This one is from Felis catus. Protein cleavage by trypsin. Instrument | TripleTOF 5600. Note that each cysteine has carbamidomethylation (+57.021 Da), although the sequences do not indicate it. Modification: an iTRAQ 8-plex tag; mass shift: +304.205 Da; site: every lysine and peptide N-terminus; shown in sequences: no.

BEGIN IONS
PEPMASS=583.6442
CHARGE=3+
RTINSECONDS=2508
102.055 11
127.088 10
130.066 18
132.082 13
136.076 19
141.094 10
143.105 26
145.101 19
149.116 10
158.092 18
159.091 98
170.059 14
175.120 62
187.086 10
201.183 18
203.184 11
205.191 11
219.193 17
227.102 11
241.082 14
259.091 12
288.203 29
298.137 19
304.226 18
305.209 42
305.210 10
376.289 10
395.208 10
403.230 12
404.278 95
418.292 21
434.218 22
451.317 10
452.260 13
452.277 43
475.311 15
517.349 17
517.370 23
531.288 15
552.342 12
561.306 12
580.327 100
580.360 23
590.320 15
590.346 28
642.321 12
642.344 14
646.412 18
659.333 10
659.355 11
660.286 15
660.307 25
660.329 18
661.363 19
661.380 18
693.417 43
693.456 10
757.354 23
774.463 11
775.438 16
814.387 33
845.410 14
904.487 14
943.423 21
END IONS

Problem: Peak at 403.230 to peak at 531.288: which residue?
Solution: The two peaks differ by 128.058; this matches glutamine (Q), residue mass 128.059.

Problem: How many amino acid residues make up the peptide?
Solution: It has 11 residues.

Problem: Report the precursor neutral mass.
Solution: Result 1747.911 Da; calc: (m/z − 1.00728) × 3.

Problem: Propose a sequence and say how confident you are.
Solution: VIEEEWQQIDR [high, 90%]

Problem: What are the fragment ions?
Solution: imm. E 102.055; y1-NH3 158.092; imm. W 159.091; y1 175.120; tag ion 305.210; a1 376.289; y3 403.230; b1 404.278; b2 517.370; y4 531.288; y5-NH3 642.321; b3 646.412; y5 659.355; b4 775.438; y6 845.410; b5 904.487

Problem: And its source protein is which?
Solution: Thymopoietin (TMPO, A0ABI7Z603), residues 500 to 510.

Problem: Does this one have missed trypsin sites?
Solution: Zero.

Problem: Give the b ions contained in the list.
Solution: b1, b2, b3, b4 and b5.